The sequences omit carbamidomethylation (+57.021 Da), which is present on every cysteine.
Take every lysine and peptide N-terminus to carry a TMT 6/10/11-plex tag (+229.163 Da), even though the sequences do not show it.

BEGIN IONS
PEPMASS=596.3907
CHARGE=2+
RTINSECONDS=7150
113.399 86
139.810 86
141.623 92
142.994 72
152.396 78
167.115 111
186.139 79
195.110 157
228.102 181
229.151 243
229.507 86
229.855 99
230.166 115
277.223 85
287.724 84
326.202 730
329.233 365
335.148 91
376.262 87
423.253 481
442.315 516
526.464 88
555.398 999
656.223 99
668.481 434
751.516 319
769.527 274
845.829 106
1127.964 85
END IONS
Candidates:
- VILITPPPL (99%)
Modified residues: only the fixed ones
Formula: C56[13C]4H103N10[15N]O13
Calculated mass: 1190.7841 Da
Share of listed intensity explained: 75%
Bonds covered: 7 of 8
Neutral mass: 1190.767 Da
Cleavage: one end was not made by the enzyme
Order not fixed by the main ion series: P8-L9
Matched peaks: 229.15 -> y2 +PL; 326.20 -> y3 +P; 423.25 -> y4 +P; 329.23 -> b1 +V; 442.32 -> b2 +I; 555.40 -> b3 +L; 668.48 -> b4 +I; 769.53 -> b5 +T; 751.52 -> b5-H2O; 167.12 -> int. PP-CO; 195.11 -> int. PP; 230.17 -> whole tag

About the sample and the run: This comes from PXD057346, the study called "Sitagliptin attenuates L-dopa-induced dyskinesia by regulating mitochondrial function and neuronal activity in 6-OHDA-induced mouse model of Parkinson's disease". In terms of species, the sample is from Mus musculus. Sample details: run type: fraction series; material: striatum; mixed conditions: vehicle + L-dopa and sitagliptin + L-dopa; fraction: fraction 01. The digestion used trypsin. For these measurements the instrument was Orbitrap Exploris 240 and fragmentation was done by HCD.